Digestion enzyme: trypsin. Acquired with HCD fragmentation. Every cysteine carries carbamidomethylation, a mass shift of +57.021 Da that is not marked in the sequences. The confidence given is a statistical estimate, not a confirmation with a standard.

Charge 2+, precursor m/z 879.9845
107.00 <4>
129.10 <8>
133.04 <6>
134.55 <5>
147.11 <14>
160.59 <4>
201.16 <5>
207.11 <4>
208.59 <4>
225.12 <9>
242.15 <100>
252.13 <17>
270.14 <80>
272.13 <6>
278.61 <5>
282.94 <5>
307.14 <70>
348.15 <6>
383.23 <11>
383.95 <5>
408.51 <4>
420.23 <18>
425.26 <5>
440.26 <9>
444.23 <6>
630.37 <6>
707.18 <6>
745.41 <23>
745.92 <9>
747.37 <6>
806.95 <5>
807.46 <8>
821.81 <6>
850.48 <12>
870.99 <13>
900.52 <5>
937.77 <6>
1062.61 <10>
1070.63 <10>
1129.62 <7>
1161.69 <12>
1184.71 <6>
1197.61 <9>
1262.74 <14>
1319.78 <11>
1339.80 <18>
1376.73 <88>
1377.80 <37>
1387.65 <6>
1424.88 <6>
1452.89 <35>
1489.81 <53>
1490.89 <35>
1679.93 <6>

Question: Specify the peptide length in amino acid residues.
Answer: The peptide has 15 residues.

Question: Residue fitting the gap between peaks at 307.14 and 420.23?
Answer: The residue mass of leucine or isoleucine (L/I) is 113.08, which matches the gap of 113.09.

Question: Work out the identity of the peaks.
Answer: {"y1-H2O": 129.10, "imm. C(cam)": 133.04, "y1": 147.11, "a2": 242.15, "b2-H2O": 252.13, "b2": 270.14, "y2": 307.14, "b3": 383.23, "y3": 420.23, "b4": 440.26, "y5": 630.37, "y13++": 745.41, "precursor-H2O++": 870.99, "b10": 1129.62, "y12": 1376.73, "y13": 1489.81}

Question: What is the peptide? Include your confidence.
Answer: (ac)-NILGGTVFREPIICK (99%)

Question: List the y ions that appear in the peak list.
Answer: y1, y2, y3, y5, y12 and y13.

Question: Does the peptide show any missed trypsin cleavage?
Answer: The sequence shows 1: after R9.